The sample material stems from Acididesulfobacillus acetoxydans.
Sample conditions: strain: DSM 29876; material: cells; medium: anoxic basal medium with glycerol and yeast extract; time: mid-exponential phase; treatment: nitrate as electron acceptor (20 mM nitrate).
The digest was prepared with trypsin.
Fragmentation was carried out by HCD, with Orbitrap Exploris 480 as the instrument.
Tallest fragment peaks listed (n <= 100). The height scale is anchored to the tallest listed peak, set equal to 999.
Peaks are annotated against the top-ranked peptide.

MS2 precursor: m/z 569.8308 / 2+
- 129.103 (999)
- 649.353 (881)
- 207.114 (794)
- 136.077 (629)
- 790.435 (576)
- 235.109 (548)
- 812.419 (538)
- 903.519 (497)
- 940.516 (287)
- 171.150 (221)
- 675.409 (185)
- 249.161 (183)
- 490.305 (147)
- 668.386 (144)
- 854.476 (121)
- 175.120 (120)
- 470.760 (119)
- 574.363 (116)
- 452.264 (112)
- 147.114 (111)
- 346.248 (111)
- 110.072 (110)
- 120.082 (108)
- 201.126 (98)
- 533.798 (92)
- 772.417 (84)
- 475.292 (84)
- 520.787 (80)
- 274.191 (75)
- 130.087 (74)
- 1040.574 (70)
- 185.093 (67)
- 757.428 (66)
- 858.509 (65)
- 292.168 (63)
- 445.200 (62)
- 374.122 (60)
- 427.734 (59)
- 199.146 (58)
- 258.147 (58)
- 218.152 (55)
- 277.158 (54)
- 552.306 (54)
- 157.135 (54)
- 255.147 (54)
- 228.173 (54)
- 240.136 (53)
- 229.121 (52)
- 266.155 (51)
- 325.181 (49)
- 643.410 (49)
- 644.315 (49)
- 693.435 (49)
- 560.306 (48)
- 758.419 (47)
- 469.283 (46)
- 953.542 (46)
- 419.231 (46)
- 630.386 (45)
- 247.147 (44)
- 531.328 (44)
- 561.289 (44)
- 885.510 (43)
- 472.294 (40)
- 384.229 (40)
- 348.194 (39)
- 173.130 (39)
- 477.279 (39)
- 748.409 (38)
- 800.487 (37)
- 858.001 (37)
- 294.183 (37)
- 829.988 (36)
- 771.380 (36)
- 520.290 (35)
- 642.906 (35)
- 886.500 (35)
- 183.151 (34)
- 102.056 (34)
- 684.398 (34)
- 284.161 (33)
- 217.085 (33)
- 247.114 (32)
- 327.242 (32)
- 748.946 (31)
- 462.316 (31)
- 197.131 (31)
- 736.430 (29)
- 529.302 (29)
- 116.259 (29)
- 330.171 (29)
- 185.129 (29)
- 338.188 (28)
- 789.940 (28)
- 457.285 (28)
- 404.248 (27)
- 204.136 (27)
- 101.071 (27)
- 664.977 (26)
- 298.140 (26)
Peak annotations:
- y1 +R, 175.12
- y4 +VMF, 552.31
- y5 +P, 649.35
- y5^2, 325.18
- y6 +Y, 812.42
- y7 +K, 940.52
- y7^2, 470.76
- y8^2 +V, 520.29
- b2 +VV, 199.15
- b3 +K, 327.24
- b4 +Y, 490.31
- b5^2 +P, 294.18
- b4-H2O, 472.29
- a2, 171.15
- F immonium, 120.08
- Y immonium, 136.08
Best match: VVKYPVMFR
Assignment confidence: 0.99
Could also be: none found
Modifications: none; Elemental formula: C55H87N13O11S; Calculated monoisotopic mass: 1137.6369 Da; Intensity explained: 30%; Backbone bonds with an ion: 6 of 8; Protein's organism: Acididesulfobacillus acetoxydans